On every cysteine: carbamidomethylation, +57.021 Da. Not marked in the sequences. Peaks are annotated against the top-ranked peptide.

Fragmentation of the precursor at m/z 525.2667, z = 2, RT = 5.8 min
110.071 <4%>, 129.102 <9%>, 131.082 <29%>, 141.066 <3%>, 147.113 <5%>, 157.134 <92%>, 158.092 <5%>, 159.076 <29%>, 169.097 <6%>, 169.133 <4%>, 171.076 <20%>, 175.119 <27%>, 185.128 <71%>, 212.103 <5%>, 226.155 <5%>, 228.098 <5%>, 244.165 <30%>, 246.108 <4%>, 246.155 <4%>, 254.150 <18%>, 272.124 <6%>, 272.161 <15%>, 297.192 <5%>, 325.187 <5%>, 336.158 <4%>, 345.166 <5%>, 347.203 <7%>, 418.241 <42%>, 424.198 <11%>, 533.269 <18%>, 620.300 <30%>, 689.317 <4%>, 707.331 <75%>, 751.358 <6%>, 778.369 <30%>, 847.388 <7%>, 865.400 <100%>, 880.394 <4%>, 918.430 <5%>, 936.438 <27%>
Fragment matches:
865.400	y9
157.134	a2
707.331	y7
185.128	b2
418.241	y4
620.300	y6
778.369	y8
244.165	a3
131.082	int(AS-CO)
159.076	int(AS)
175.119	y1
936.438	y10
533.269	y5
254.150	b3-H2O
272.161	b3
424.198	y9-H2O 2+
847.388	y9-H2O
347.203	y3
325.187	b4-H2O
918.430	y10-H2O
228.098	int(SAS-H2O)
158.092	y1-NH3
345.166	y7-H2O 2+
689.317	y7-H2O
246.108	int(SAS)
246.155	y2
141.066	int(AS-H2O)
Proposed sequence: LASASSDATAR 99%
Elemental formula: C41H72N14O18
Calculated mass: 1048.5149 Da
Share of listed intensity explained: 89%
Cleavages seen: 10 of 10
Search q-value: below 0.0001
From protein: Nephrocystin 3-like N-terminal domain-containing protein (CHLRE_01g039500v5, A0A2K3E799)
Protein positions: 1198-1208
Organism: Chlamydomonas reinhardtii
Order not fixed by the main ion series: none

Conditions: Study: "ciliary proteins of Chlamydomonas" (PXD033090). Source organism: Chlamydomonas reinhardtii. Experimental condition: strain: 21gr (CC-1690, mt+); genotype: wild type; material: cilia. Protein digestion was performed with trypsin. How were the spectra acquired? On Q Exactive HF, using HCD.